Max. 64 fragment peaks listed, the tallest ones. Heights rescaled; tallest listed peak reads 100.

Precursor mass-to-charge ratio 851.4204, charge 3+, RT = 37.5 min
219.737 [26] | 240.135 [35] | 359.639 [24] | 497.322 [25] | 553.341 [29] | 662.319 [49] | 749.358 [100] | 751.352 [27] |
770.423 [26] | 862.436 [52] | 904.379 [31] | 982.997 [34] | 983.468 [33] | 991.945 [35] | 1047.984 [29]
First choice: VASISLPTSCASAGTQCLISGWGNTK, probability 0.60
Measured neutral mass: 2551.239 Da
Fragment assignments:
mz,ion
240.14,b(3)-H2O+
553.34,b(6)-H2O+
662.32,y(6)+
749.36,y(7)+
862.44,y(8)+
1047.98,y(21)++

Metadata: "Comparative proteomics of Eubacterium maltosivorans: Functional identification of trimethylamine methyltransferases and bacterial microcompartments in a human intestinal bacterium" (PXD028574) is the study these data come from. The sample was taken from Eubacterium maltosivorans. Sample conditions: material: cells; medium: basal medium with 2.5 g/L peptone and 2.5 g/L yeast extract; treatment: carnitine; dose: 20 mM; time: late exponential phase. Digestion: trypsin. The mass spectrometer used was Orbitrap Exploris 480, with HCD as the fragmentation method.